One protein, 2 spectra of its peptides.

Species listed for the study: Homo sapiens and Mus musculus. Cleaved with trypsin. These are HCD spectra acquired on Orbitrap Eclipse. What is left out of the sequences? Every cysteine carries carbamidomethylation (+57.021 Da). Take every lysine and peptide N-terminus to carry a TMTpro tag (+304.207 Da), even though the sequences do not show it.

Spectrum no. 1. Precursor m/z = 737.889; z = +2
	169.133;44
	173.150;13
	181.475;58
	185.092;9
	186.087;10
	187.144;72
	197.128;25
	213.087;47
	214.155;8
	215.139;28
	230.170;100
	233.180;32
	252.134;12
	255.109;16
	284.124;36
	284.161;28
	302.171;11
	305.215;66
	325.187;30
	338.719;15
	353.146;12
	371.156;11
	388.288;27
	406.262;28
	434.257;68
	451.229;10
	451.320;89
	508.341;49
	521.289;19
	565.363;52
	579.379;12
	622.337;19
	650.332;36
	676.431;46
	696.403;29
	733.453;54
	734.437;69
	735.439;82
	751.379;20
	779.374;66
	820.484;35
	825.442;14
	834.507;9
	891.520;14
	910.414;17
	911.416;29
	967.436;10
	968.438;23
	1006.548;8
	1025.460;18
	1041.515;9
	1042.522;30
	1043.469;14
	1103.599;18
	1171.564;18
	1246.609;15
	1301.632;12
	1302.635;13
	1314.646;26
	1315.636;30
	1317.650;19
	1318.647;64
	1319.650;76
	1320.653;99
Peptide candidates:
#1 ESEEMGGK, probability 99%
Ions assigned: [(305.22, "intact tag"), (406.26, "a1"), (434.26, "b1"), (451.32, "y1"), (508.34, "y2"), (521.29, "b2"), (565.36, "y3"), (622.34, "a3"), (650.33, "b3"), (696.40, "y4"), (751.38, "a4"), (779.37, "b4"), (825.44, "y5"), (910.41, "b5"), (967.44, "b6"), (1041.52, "y7")]

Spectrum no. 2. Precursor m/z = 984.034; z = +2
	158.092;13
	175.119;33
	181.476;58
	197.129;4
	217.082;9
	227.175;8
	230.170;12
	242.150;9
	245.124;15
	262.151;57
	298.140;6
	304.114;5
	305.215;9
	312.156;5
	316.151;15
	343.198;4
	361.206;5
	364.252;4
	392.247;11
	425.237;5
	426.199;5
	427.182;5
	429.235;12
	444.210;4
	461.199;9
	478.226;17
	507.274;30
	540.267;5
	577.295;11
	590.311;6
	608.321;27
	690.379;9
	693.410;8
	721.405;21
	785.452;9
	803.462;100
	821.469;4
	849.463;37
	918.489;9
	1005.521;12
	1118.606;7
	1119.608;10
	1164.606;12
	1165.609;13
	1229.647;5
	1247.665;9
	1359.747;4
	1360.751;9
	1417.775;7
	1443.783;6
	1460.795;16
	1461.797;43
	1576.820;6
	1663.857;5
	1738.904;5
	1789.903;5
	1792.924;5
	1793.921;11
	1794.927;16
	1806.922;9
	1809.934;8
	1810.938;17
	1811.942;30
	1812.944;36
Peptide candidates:
#1 SDTLQISDLLVSESR, probability 99%
Ions assigned: [(158.09, "y1-NH3"), (175.12, "y1"), (217.08, "int(DT)"), (227.18, "int(LL)"), (242.15, "int(LQ)"), (245.12, "y2-NH3"), (262.15, "y2"), (298.14, "int(ISD-H2O)"), (304.11, "int(SES)"), (305.22, "intact tag"), (316.15, "int(ISD)"), (343.20, "int(TLQ)"), (364.25, "a1"), (392.25, "b1"), (429.24, "int(ISDL)"), (444.21, "int(QISD)"), (461.20, "y4-NH3"), (478.23, "y4"), (507.27, "b2"), (577.30, "y5"), (590.31, "b3-H2O"), (608.32, "b3"), (690.38, "y6"), (693.41, "a4"), (721.41, "b4"), (785.45, "y7-H2O"), (803.46, "y7"), (821.47, "a5"), (849.46, "b5"), (918.49, "y8"), (1005.52, "y9"), (1118.61, "y10"), (1119.61, "y10+i"), (1164.61, "b8"), (1165.61, "b8+i"), (1229.65, "y11-NH3"), (1359.75, "y12"), (1460.80, "y13")]

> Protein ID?
Microtubule-associated protein 2 (Map2, P20357, Mus musculus).